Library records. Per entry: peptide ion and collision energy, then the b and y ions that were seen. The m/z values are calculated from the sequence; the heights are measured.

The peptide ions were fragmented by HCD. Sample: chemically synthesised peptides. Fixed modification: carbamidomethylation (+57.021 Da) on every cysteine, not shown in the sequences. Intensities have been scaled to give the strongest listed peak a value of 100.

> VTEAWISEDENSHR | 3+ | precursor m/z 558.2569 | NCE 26
	175.119(8) = y1
	201.123(47) = b2
	321.651(2) = y5^2
	330.166(8) = b3
	379.165(5) = y6^2
	399.210(6) = y3
	401.203(9) = b4
	443.686(3) = y7^2
	487.202(37) = y8^2
	513.253(11) = y4
	543.744(43) = y9^2
	587.282(6) = b5
	636.784(64) = y10^2
	642.295(11) = y5
	672.302(62) = y11^2
	700.366(1) = b6
	736.824(100) = y12^2
	757.322(20) = y6
	787.348(81) = y13^2
	886.365(16) = y7
	973.397(88) = y8
	1086.481(29) = y9
	1272.560(3) = y10
	1343.597(1) = y11

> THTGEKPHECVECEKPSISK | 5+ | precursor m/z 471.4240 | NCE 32
	147.113(38) = y1
	234.145(49) = y2
	239.114(98) = b2
	266.160(27) = y5^2
	330.208(4) = y6^2
	339.830(8) = b9^3
	340.162(21) = b3
	347.229(10) = y3
	393.173(19) = b10^3
	397.183(7) = b4
	426.196(6) = b11^3
	434.261(17) = y4
	444.720(19) = b8^2
	469.210(12) = b12^3
	474.745(59) = y8^2
	509.241(12) = b9^2
	526.226(21) = b5
	531.314(100) = y5
	539.266(32) = y9^2
	567.264(29) = y14^3
	588.800(13) = y10^2
	589.256(48) = b10^2
	638.791(32) = b11^2
	659.409(12) = y6
	668.815(8) = y11^2
	669.628(11) = b17^3
	703.312(25) = b12^2
	733.337(10) = y12^2
	783.327(7) = b13^2
	847.849(9) = b14^2

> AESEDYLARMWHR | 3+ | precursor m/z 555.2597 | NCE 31
	175.119(7) = y1
	201.087(17) = b2
	288.119(1) = b3
	393.203(1) = y5^2
	428.722(4) = y6^2
	485.264(4) = y7^2
	498.257(1) = y3
	566.795(14) = y8^2
	624.309(17) = y9^2
	629.298(1) = y4
	688.830(11) = y10^2
	732.346(100) = y11^2
	796.867(10) = y12^2

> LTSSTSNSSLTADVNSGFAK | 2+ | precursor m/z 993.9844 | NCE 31
	147.113(9) = y1
	215.139(23) = b2
	218.150(18) = y2
	302.171(4) = b3
	365.218(10) = y3
	389.203(5) = b4
	422.240(21) = y4
	490.251(3) = b5
	505.251(2) = y10^2
	509.272(34) = y5
	605.309(5) = y12^2
	623.315(53) = y6
	691.326(7) = b7
	722.383(47) = y7
	778.358(5) = b8
	837.410(44) = y8
	908.447(54) = y9
	1009.495(100) = y10
	1122.579(49) = y11
	1209.611(64) = y12
	1296.643(47) = y13
	1410.686(31) = y14
	1497.718(39) = y15
	1598.766(13) = y16
	1685.798(7) = y17
	1772.830(6) = y18

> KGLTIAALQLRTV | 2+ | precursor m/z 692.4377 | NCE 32
	118.086(1) = y1
	186.124(8) = b2
	219.134(3) = y2
	299.208(21) = b3
	375.235(7) = y3
	400.255(15) = b4
	488.319(10) = y4
	513.340(20) = b5
	583.374(15) = b11^2
	584.377(13) = b6
	616.378(19) = y5
	633.898(6) = b12^2
	655.414(9) = b7
	729.462(26) = y6
	768.498(6) = b8
	800.499(48) = y7
	871.536(100) = y8
	896.556(5) = b9
	984.620(44) = y9
	1009.640(2) = b10
	1085.668(47) = y10
	1198.752(12) = y11
	1255.773(40) = y12
	1266.789(1) = b12

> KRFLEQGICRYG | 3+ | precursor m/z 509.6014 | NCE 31
	239.103(3) = y2
	273.182(2) = b4^2
	278.121(4) = y4^2
	285.203(3) = b2
	334.663(3) = y5^2
	337.703(6) = b5^2
	395.204(11) = y3
	401.732(4) = b6^2
	430.243(7) = b7^2
	432.272(3) = b3
	486.785(2) = b8^2
	545.356(9) = b4
	555.234(100) = y4
	668.318(24) = y5
	674.398(24) = b5
	699.851(4) = y11^2
	725.340(74) = y6
	802.457(6) = b6
	853.398(15) = y7
	859.478(16) = b7
	982.441(3) = y8

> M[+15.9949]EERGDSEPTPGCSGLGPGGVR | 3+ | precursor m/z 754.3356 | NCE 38
	175.119(27) = y1
	274.187(4) = y2
	331.209(3) = y3
	367.642(2) = b6^2
	388.230(4) = y4
	411.158(3) = b7^2
	485.283(35) = y5
	542.305(73) = y6
	557.277(20) = y12^2
	655.389(18) = y7
	712.410(46) = y8
	734.277(16) = b6
	799.442(71) = y9
	821.309(13) = b7
	860.351(2) = b16^2
	950.352(64) = b8
	959.473(28) = y10
	1016.494(69) = y11
	1113.547(100) = y12
	1148.452(15) = b10
	1214.595(4) = y13

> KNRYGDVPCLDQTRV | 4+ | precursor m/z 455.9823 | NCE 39
	118.086(10) = y1
	243.145(3) = b2
	274.187(9) = y2
	310.169(2) = b5^2
	367.683(71) = b6^2
	375.235(36) = y3
	399.246(4) = b3
	417.217(100) = b7^2
	465.743(29) = b8^2
	503.294(85) = y4
	545.759(11) = b9^2
	602.301(4) = b10^2
	618.321(80) = y5
	619.331(25) = b5
	731.405(18) = y6
	734.358(82) = b6
	833.426(42) = b7